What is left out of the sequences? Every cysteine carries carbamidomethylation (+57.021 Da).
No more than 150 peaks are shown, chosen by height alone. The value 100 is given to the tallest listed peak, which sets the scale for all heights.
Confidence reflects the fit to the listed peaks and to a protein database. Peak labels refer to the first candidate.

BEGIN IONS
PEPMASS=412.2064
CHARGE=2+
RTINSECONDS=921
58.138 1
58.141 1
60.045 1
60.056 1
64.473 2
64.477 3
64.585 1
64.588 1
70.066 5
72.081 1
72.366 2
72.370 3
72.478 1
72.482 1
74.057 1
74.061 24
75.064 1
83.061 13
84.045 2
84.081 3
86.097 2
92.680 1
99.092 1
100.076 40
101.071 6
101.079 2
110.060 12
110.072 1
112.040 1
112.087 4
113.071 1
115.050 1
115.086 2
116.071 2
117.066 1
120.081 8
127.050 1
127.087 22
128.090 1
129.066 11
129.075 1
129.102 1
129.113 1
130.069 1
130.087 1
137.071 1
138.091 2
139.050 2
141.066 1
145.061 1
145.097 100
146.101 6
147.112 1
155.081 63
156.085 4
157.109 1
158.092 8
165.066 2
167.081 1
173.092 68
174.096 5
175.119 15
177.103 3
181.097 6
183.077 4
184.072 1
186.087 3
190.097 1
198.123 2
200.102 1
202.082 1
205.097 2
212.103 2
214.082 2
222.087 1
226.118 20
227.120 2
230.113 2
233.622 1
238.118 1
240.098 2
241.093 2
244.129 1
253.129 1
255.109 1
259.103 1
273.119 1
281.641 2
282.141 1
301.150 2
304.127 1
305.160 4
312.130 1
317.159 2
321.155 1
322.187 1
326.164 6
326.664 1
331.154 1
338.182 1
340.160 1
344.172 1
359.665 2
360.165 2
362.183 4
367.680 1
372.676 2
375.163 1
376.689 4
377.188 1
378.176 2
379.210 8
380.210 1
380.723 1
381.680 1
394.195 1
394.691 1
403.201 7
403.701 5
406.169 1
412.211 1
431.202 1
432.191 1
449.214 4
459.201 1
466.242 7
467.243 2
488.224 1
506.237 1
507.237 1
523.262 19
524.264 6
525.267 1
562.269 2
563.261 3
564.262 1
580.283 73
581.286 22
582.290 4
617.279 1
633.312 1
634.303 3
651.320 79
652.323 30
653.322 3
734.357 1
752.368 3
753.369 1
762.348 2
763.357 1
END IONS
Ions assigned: y1 +R (175.119) | y2 +F (322.187) | y3 +G (379.210) | y4 +S (466.242) | y4^2 (233.622) | y5 +G (523.262) | y6 +G (580.283) | y7 +A (651.320) | y7^2 (326.164) | y8 +T (752.368) | y8^2 (376.689) | b2 +AT (173.092) | b3 +A (244.129) | b4 +G (301.150) | y1-H2O (157.109) | y1-NH3 (158.092) | y2-NH3 (305.160) | y3-NH3 (362.183) | y4-NH3 (449.214) | y5-NH3 (506.237) | y5-H2O^2 (253.129) | y6-H2O (562.269) | y6-NH3 (563.261) | y6-H2O^2 (281.641) | y7-H2O (633.312) | y7-H2O^2 (317.159) | y8-H2O (734.357) | y8-H2O^2 (367.680) | b2-H2O (155.081) | b3-H2O (226.118) | b5-H2O (340.160) | a2 (145.097) | precursor-H2O^2 (403.201) | AG-CO internal (101.071) | GG internal (115.050) | GS-CO internal (117.066) | GS-H2O internal (127.050) | AG internal (129.066) | GS internal (145.061) | GF-CO internal (177.103) | GGS-H2O internal (184.072) | AGG internal (186.087) | GGS internal (202.082) | GF internal (205.097) | TAG-H2O internal (212.103) | TAG internal (230.113) | GGSG internal (259.103) | AGGS internal (273.119) | immonium S (60.045) | immonium T (74.061) | immonium R-NH3 (112.087) | immonium F (120.081) | immonium R (129.113) | immonium T isotope (75.064) | a2 isotope (146.101) | b2-H2O isotope (156.085) | b2 isotope (174.096) | b3-H2O isotope (227.120) | y6-H2O^2 isotope (282.141) | y7^2 isotope (326.664) | y8^2 isotope (377.188) | y3 isotope (380.210) | precursor-H2O^2 isotope (403.701) | y4 isotope (467.243) | y5-NH3 isotope (507.237) | y5 isotope (524.264) | y5 2nd isotope (525.267) | y6-NH3 isotope (564.262) | y6 isotope (581.286) | y6 2nd isotope (582.290) | y7 isotope (652.323) | y7 2nd isotope (653.322) | y8 isotope (753.369)
Top hit: ATAGGSGFR
Confidence: near certain, 99%
Elemental formula: C34H54N12O12 | Error: -0.2 ppm | Bond coverage: 8 of 8 | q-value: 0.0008 | Neutral mass: 822.398 Da | Order taken from the database: none

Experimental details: Sample details: method: data-dependent acquisition. Enzyme: trypsin. Fragmentation type: HCD.